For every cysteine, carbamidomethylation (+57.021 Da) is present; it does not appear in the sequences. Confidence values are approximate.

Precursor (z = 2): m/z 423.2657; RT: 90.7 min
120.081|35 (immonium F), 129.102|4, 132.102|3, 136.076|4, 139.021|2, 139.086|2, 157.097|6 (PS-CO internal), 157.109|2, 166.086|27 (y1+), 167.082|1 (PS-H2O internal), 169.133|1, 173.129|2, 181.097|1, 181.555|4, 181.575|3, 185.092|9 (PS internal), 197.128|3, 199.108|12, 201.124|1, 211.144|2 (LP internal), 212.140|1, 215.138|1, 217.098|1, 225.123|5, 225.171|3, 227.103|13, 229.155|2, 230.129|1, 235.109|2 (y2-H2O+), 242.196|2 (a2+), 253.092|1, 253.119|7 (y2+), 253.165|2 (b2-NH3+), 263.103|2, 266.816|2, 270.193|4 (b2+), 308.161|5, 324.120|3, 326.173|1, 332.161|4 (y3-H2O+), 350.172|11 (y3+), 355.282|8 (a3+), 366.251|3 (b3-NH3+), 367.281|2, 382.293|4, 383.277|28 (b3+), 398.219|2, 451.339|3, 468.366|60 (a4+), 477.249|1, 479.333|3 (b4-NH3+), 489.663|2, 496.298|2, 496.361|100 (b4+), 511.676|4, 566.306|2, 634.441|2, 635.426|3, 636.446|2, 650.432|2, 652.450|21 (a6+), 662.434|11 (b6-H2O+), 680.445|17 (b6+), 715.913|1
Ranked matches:
1. RILLPSF, 98%
Elemental formula: C41H68N10O9 | Explained intensity: 75% | Bond coverage: 5 of 6 | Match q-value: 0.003 | Order taken from the database: R1-I2

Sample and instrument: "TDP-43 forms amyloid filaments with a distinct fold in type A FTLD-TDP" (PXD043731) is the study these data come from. The sample was sourced from Homo sapiens. The study determines cryo-EM structures of assembled TDP-43 filaments from prefrontal cortex of individuals with type A FTLD-TDP. Mass spectrometry of the sarkosyl-insoluble, pronase-treated filament fraction was used to identify post-translational modifications of assembled TDP-43. The two runs are STAGE-tip fractions of chymotryptic digests; there is no control group. Protease used: chymotrypsin. Spectra from Orbitrap Eclipse, fragmentation method HCD.